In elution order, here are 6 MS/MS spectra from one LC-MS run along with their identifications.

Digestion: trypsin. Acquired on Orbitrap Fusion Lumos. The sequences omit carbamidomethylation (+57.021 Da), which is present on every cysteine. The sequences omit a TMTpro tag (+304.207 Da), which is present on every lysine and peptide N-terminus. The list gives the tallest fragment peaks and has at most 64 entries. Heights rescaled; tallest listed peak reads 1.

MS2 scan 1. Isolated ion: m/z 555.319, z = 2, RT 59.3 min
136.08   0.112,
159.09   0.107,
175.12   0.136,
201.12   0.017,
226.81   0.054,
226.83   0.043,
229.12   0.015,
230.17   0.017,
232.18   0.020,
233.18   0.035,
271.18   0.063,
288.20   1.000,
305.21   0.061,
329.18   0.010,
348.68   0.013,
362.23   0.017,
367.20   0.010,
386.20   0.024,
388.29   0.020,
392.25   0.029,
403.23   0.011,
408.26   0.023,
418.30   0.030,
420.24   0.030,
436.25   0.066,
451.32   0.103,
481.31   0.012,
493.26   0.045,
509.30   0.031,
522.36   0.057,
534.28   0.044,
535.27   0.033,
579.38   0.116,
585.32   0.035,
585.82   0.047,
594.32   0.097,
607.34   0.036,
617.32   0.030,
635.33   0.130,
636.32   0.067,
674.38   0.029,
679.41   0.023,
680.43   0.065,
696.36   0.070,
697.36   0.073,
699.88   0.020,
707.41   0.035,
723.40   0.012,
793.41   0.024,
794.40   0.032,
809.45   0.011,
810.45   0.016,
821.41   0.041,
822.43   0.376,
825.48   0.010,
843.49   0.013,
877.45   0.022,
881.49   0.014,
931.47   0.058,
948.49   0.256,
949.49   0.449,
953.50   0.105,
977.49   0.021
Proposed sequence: MGTIDLR
Assignment confidence: probable, 90%
Other possibilities: none in contention
Modifications: only the fixed ones; Theoretical neutral mass: 1108.6235 Da; Precursor neutral mass: 1108.623 Da
Ion assignments:
136.08   0.112 [unknown],
159.09   0.107 [unknown],
175.12   0.136 [y1],
201.12   0.017 [ID-CO internal],
226.81   0.054 [unknown],
226.83   0.043 [unknown],
229.12   0.015 [ID internal],
230.17   0.017 [unknown],
232.18   0.020 [unknown],
233.18   0.035 [unknown],
271.18   0.063 [y2-NH3],
288.20   1.000 [y2],
305.21   0.061 [tag ion],
329.18   0.010 [unknown],
348.68   0.013 [unknown],
362.23   0.017 [unknown],
367.20   0.010 [unknown],
386.20   0.024 [y3-NH3],
388.29   0.020 [unknown],
392.25   0.029 [unknown],
403.23   0.011 [y3],
408.26   0.023 [a1],
418.30   0.030 [unknown],
420.24   0.030 [unknown],
436.25   0.066 [b1],
451.32   0.103 [unknown],
481.31   0.012 [unknown],
493.26   0.045 [unknown],
509.30   0.031 [unknown],
522.36   0.057 [unknown],
534.28   0.044 [unknown],
535.27   0.033 [unknown],
579.38   0.116 [unknown],
585.32   0.035 [unknown],
585.82   0.047 [unknown],
594.32   0.097 [b3],
607.34   0.036 [unknown],
617.32   0.030 [unknown],
635.33   0.130 [unknown],
636.32   0.067 [unknown],
674.38   0.029 [y6],
679.41   0.023 [a4],
680.43   0.065 [unknown],
696.36   0.070 [unknown],
697.36   0.073 [unknown],
699.88   0.020 [unknown],
707.41   0.035 [b4],
723.40   0.012 [unknown],
793.41   0.024 [unknown],
794.40   0.032 [unknown],
809.45   0.011 [unknown],
810.45   0.016 [unknown],
821.41   0.041 [unknown],
822.43   0.376 [b5],
825.48   0.010 [unknown],
843.49   0.013 [unknown],
877.45   0.022 [unknown],
881.49   0.014 [unknown],
931.47   0.058 [unknown],
948.49   0.256 [unknown],
949.49   0.449 [unknown],
953.50   0.105 [unknown],
977.49   0.021 [unknown]
Looks chimeric with: DNTWYTGAK, 3+, precursor 555.30. Ions: y1 451.32, y2 522.36, b2 534.28, y3 579.38, b3 635.33, y4 680.43, b4 821.41, y5 843.49

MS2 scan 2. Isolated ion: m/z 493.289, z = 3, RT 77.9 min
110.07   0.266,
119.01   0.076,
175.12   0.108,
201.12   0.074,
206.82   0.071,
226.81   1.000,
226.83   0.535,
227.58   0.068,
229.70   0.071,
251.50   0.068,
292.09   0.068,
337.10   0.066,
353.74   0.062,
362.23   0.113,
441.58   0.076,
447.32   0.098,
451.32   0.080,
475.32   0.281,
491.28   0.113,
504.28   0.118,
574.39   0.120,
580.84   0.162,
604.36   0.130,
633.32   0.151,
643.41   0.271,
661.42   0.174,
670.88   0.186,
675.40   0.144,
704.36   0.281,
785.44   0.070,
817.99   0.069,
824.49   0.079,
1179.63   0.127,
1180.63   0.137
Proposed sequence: GIVSIAELTDR
Assignment confidence: secure, 99%
Other possibilities: none in contention
Modifications: only the fixed ones; Theoretical neutral mass: 1476.8472 Da; Precursor neutral mass: 1476.845 Da
Ion assignments:
110.07   0.266 [unknown],
119.01   0.076 [unknown],
175.12   0.108 [y1],
201.12   0.074 [unknown],
206.82   0.071 [unknown],
226.81   1.000 [unknown],
226.83   0.535 [unknown],
227.58   0.068 [unknown],
229.70   0.071 [unknown],
251.50   0.068 [unknown],
292.09   0.068 [unknown],
337.10   0.066 [unknown],
353.74   0.062 [unknown],
362.23   0.113 [b1],
441.58   0.076 [unknown],
447.32   0.098 [a2],
451.32   0.080 [unknown],
475.32   0.281 [b2],
491.28   0.113 [unknown],
504.28   0.118 [y4],
574.39   0.120 [b3],
580.84   0.162 [unknown],
604.36   0.130 [unknown],
633.32   0.151 [y5],
643.41   0.271 [b4-H2O],
661.42   0.174 [b4],
670.88   0.186 [unknown],
675.40   0.144 [unknown],
704.36   0.281 [y6],
785.44   0.070 [unknown],
817.99   0.069 [unknown],
824.49   0.079 [unknown],
1179.63   0.127 [unknown],
1180.63   0.137 [unknown]

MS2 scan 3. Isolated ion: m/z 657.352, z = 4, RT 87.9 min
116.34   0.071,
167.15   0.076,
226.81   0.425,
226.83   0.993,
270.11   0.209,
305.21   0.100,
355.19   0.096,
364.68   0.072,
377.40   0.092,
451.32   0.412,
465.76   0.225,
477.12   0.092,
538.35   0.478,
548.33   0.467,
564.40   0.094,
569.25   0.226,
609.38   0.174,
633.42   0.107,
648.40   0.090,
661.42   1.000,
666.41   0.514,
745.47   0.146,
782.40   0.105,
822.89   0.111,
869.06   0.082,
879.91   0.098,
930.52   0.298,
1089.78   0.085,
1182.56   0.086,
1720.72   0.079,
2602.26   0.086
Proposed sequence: SVGLPDGLADMLADSDVGASK
Assignment confidence: probable, 90%
Other possibilities: none in contention
Modifications: only the fixed ones; Theoretical neutral mass: 2625.3817 Da; Precursor neutral mass: 2625.379 Da
Ion assignments:
116.34   0.071 [unknown],
167.15   0.076 [unknown],
226.81   0.425 [unknown],
226.83   0.993 [unknown],
270.11   0.209 [PDG internal],
305.21   0.100 [tag ion],
355.19   0.096 [unknown],
364.68   0.072 [unknown],
377.40   0.092 [unknown],
451.32   0.412 [y1],
465.76   0.225 [unknown],
477.12   0.092 [unknown],
538.35   0.478 [y2],
548.33   0.467 [b3],
564.40   0.094 [unknown],
569.25   0.226 [PDGLAD internal],
609.38   0.174 [y3],
633.42   0.107 [a4],
648.40   0.090 [y4-H2O],
661.42   1.000 [b4],
666.41   0.514 [y4],
745.47   0.146 [unknown],
782.40   0.105 [unknown],
822.89   0.111 [unknown],
869.06   0.082 [unknown],
879.91   0.098 [unknown],
930.52   0.298 [b7],
1089.78   0.085 [unknown],
1182.56   0.086 [unknown],
1720.72   0.079 [unknown],
2602.26   0.086 [unknown]

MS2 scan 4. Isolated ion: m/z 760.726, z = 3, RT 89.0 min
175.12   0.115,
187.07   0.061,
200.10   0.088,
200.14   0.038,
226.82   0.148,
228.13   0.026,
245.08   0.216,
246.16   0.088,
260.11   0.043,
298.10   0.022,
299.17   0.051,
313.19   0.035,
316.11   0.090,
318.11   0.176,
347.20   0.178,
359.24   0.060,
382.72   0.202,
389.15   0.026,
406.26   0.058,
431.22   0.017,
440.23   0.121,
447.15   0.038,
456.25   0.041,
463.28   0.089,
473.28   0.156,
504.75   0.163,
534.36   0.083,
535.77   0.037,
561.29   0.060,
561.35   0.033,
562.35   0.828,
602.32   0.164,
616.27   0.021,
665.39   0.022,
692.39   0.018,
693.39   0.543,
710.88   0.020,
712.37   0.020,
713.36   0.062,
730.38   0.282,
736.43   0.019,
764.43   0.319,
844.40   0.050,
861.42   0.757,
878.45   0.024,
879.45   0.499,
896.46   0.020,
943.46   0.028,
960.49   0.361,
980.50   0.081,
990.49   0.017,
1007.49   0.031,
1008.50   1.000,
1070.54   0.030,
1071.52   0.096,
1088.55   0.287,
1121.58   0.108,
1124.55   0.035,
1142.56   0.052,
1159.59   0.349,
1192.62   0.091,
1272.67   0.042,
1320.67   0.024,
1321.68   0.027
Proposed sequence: TGVMADEIAQVMQENLAR
Assignment confidence: secure, 99%
Other possibilities: none in contention
Modifications: only the fixed ones; Theoretical neutral mass: 2279.1574 Da; Precursor neutral mass: 2279.156 Da
Ion assignments:
175.12   0.115 [y1],
187.07   0.061 [AD internal],
200.10   0.088 [AQ internal],
200.14   0.038 [QV-CO internal],
226.82   0.148 [unknown],
228.13   0.026 [QV internal],
245.08   0.216 [DE internal],
246.16   0.088 [y2],
260.11   0.043 [MQ internal],
298.10   0.022 [ADE-H2O internal],
299.17   0.051 [AQV internal],
313.19   0.035 [IAQ internal],
316.11   0.090 [ADE internal],
318.11   0.176 [MAD internal],
347.20   0.178 [unknown],
359.24   0.060 [y3],
382.72   0.202 [unknown],
389.15   0.026 [MQE internal],
406.26   0.058 [b1],
431.22   0.017 [y7++],
440.23   0.121 [unknown],
447.15   0.038 [MADE internal],
456.25   0.041 [y4-NH3],
463.28   0.089 [b2],
473.28   0.156 [y4],
504.75   0.163 [unknown],
534.36   0.083 [a3],
535.77   0.037 [y9-H2O++],
561.29   0.060 [unknown],
561.35   0.033 [unknown],
562.35   0.828 [b3],
602.32   0.164 [y5],
616.27   0.021 [unknown],
665.39   0.022 [a4],
692.39   0.018 [unknown],
693.39   0.543 [b4],
710.88   0.020 [unknown],
712.37   0.020 [y6-H2O],
713.36   0.062 [y6-NH3],
730.38   0.282 [y6],
736.43   0.019 [a5],
764.43   0.319 [b5],
844.40   0.050 [y7-NH3],
861.42   0.757 [y7],
878.45   0.024 [unknown],
879.45   0.499 [b6],
896.46   0.020 [unknown],
943.46   0.028 [y8-NH3],
960.49   0.361 [y8],
980.50   0.081 [a7],
990.49   0.017 [b7-H2O],
1007.49   0.031 [unknown],
1008.50   1.000 [b7],
1070.54   0.030 [y9-H2O],
1071.52   0.096 [y9-NH3],
1088.55   0.287 [y9],
1121.58   0.108 [b8],
1124.55   0.035 [unknown],
1142.56   0.052 [y10-NH3],
1159.59   0.349 [y10],
1192.62   0.091 [b9],
1272.67   0.042 [y11],
1320.67   0.024 [b10],
1321.68   0.027 [b10 13C]

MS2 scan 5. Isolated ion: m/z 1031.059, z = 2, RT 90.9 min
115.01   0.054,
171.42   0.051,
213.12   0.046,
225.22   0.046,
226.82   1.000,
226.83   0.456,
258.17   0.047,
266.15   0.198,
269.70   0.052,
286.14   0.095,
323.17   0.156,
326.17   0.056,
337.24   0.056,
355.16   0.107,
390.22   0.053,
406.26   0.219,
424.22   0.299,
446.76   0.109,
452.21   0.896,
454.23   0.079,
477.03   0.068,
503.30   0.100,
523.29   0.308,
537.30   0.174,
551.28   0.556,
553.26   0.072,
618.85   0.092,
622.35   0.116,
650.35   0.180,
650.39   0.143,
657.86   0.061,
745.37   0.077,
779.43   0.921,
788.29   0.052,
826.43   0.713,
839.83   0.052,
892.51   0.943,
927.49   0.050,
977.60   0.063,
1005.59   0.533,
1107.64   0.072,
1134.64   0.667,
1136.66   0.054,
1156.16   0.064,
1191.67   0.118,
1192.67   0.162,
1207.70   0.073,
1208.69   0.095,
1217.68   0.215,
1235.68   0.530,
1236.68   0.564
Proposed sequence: TMLELLETPPAGEVVTG
Assignment confidence: secure, 99%
Other possibilities: none in contention
Modifications: only the fixed ones; Theoretical neutral mass: 2060.1036 Da; Precursor neutral mass: 2060.103 Da
Ion assignments:
115.01   0.054 [unknown],
171.42   0.051 [unknown],
213.12   0.046 [unknown],
225.22   0.046 [unknown],
226.82   1.000 [unknown],
226.83   0.456 [unknown],
258.17   0.047 [unknown],
266.15   0.198 [PPA internal],
269.70   0.052 [unknown],
286.14   0.095 [GEV internal],
323.17   0.156 [PPAG internal],
326.17   0.056 [unknown],
337.24   0.056 [unknown],
355.16   0.107 [PAGE internal],
390.22   0.053 [unknown],
406.26   0.219 [b1],
424.22   0.299 [unknown],
446.76   0.109 [unknown],
452.21   0.896 [PPAGE internal],
454.23   0.079 [PAGEV internal],
477.03   0.068 [unknown],
503.30   0.100 [unknown],
523.29   0.308 [unknown],
537.30   0.174 [b2],
551.28   0.556 [PPAGEV internal],
553.26   0.072 [unknown],
618.85   0.092 [unknown],
622.35   0.116 [unknown],
650.35   0.180 [unknown],
650.39   0.143 [b3],
657.86   0.061 [unknown],
745.37   0.077 [unknown],
779.43   0.921 [b4],
788.29   0.052 [unknown],
826.43   0.713 [y9],
839.83   0.052 [unknown],
892.51   0.943 [b5],
927.49   0.050 [y10],
977.60   0.063 [a6],
1005.59   0.533 [b6],
1107.64   0.072 [unknown],
1134.64   0.667 [b7],
1136.66   0.054 [unknown],
1156.16   0.064 [unknown],
1191.67   0.118 [unknown],
1192.67   0.162 [unknown],
1207.70   0.073 [unknown],
1208.69   0.095 [unknown],
1217.68   0.215 [b8-H2O],
1235.68   0.530 [b8],
1236.68   0.564 [b8 13C]

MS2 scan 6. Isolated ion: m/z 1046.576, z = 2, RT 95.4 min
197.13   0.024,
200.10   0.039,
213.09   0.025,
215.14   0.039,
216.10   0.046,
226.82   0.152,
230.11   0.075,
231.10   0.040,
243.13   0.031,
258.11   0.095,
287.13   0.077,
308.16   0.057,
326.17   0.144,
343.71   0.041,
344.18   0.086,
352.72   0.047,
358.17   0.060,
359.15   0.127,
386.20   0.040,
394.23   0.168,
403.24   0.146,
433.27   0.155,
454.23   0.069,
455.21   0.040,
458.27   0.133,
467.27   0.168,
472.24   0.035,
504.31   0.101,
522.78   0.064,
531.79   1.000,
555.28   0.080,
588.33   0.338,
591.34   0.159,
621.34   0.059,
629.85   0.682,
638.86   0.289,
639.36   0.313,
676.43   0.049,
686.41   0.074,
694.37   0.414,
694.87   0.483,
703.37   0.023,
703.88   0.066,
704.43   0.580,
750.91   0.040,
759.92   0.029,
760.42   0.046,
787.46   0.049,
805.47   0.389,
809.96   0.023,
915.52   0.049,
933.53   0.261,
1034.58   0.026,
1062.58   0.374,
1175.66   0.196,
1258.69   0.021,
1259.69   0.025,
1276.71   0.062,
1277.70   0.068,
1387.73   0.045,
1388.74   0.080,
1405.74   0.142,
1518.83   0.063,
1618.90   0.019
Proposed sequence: QASITQELTEIVSGAAAV
Assignment confidence: secure, 99%
Other possibilities: none in contention
Modifications: only the fixed ones; Theoretical neutral mass: 2091.1384 Da; Precursor neutral mass: 2091.137 Da
Ion assignments:
197.13   0.024 [unknown],
200.10   0.039 [GAA internal],
213.09   0.025 [unknown],
215.14   0.039 [unknown],
216.10   0.046 [SGA internal],
226.82   0.152 [unknown],
230.11   0.075 [unknown],
231.10   0.040 [unknown],
243.13   0.031 [unknown],
258.11   0.095 [unknown],
287.13   0.077 [SGAA internal],
308.16   0.057 [unknown],
326.17   0.144 [ELT-H2O internal],
343.71   0.041 [unknown],
344.18   0.086 [ELT internal],
352.72   0.047 [unknown],
358.17   0.060 [unknown],
359.15   0.127 [TQE internal],
386.20   0.040 [unknown],
394.23   0.168 [unknown],
403.24   0.146 [unknown],
433.27   0.155 [b1],
454.23   0.069 [unknown],
455.21   0.040 [unknown],
458.27   0.133 [unknown],
467.27   0.168 [unknown],
472.24   0.035 [ITQE internal],
504.31   0.101 [b2],
522.78   0.064 [unknown],
531.79   1.000 [unknown],
555.28   0.080 [unknown],
588.33   0.338 [unknown],
591.34   0.159 [b3],
621.34   0.059 [unknown],
629.85   0.682 [unknown],
638.86   0.289 [unknown],
639.36   0.313 [unknown],
676.43   0.049 [a4],
686.41   0.074 [b4-H2O],
694.37   0.414 [unknown],
694.87   0.483 [unknown],
703.37   0.023 [unknown],
703.88   0.066 [unknown],
704.43   0.580 [b4],
750.91   0.040 [unknown],
759.92   0.029 [unknown],
760.42   0.046 [unknown],
787.46   0.049 [b5-H2O],
805.47   0.389 [b5],
809.96   0.023 [unknown],
915.52   0.049 [b6-H2O],
933.53   0.261 [b6],
1034.58   0.026 [a7],
1062.58   0.374 [b7],
1175.66   0.196 [b8],
1258.69   0.021 [b9-H2O],
1259.69   0.025 [b9-H2O 13C],
1276.71   0.062 [b9],
1277.70   0.068 [b9 13C],
1387.73   0.045 [b10-H2O],
1388.74   0.080 [y14],
1405.74   0.142 [b10],
1518.83   0.063 [b11],
1618.90   0.019 [unknown]